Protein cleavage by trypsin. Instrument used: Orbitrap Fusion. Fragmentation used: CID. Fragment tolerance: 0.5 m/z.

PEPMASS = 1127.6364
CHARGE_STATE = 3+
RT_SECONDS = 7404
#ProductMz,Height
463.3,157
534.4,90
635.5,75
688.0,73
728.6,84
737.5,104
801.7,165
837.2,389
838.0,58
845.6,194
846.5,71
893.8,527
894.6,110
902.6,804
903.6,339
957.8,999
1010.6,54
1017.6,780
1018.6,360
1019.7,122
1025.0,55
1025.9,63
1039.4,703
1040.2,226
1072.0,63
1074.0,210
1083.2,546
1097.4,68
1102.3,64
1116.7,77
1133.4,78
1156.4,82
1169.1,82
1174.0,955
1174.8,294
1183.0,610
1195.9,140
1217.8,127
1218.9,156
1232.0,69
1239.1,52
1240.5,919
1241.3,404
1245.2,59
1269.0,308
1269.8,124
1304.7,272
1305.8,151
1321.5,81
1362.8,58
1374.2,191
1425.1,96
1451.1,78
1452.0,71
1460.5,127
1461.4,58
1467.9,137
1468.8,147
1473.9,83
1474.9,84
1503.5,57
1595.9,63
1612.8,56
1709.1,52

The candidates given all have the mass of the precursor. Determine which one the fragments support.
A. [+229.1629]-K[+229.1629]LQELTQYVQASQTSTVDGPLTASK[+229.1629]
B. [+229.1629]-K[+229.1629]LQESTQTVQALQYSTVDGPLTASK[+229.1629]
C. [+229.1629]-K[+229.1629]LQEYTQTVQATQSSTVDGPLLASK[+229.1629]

The answer is B. How many b and y ions match? 19 for A, 27 for B and 5 for C.

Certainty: near certain
Annotated peaks: 463.3 [y2], 534.4 [y3], 635.5 [y4], 688.0 [b8^2], 728.6 [b9-18^2], 737.5 [b9^2], 801.7 [b10^2], 837.2 [b11^2], 845.6 [y6], 846.5 [y6 13C], 893.8 [b12^2], 902.6 [y7], 903.6 [y7 13C], 957.8 [b13^2], 1017.6 [y8], 1018.6 [y8 13C], 1039.4 [b14^2], 1116.7 [y9], 1133.4 [b16^2], 1169.1 [y20^2], 1174.0 [b17-18^2], 1183.0 [b17^2], 1217.8 [y10], 1240.5 [b18^2], 1269.0 [b19^2], 1304.7 [y11], 1305.8 [y11 13C], 1374.2 [b21^2], 1467.9 [y12], 1468.8 [y12 13C], 1473.9 [b9], 1474.9 [b9 13C], 1503.5 [b24^2], 1595.9 [y13], 1709.1 [y14]